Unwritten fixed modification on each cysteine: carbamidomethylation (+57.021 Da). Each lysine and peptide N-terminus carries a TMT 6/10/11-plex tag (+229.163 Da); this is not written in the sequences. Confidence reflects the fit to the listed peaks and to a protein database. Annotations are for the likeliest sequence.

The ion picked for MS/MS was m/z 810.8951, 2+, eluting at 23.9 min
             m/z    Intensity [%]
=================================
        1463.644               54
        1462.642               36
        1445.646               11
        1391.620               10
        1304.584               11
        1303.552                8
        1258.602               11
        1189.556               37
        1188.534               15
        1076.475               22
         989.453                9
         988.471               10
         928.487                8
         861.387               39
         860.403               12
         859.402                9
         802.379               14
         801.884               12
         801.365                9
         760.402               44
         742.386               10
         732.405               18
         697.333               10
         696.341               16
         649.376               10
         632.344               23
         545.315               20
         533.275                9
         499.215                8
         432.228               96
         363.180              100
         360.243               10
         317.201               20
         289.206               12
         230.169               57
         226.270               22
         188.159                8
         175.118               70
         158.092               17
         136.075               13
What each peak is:
175.118  y_1
363.180  y_3
861.387  y_8
989.453  y_9
1076.475  y_10
1189.556  y_11
1304.584  y_12
317.201  b_1
432.228  b_2
545.315  b_3
632.344  b_4
760.402  b_5
928.487  b_7
1258.602  b_10
158.092  y_1-NH3
742.386  b_5-H2O
289.206  a_1
732.405  a_5
801.884  parent-H2O++
802.379  parent-NH3++
499.215  internal-PASQD
230.169  tag ion
Candidate: SDISQPASQDGMR (0.99)
Chemical formula: C62[13C]4H110N19[15N]O25S
Error: -1.2 ppm
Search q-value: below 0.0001
Protein's organism: Homo sapiens
Neutral mass: 1619.776 Da

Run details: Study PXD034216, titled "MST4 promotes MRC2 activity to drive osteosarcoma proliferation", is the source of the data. The sample originates from Homo sapiens. Sample details: strain: SaOS-2; material: osteosarcoma cells; tmt mix: MST4 overexpression and empty vector control, three replicates each. Digest: trypsin. Precursors were fragmented using HCD; instrument: Orbitrap Fusion.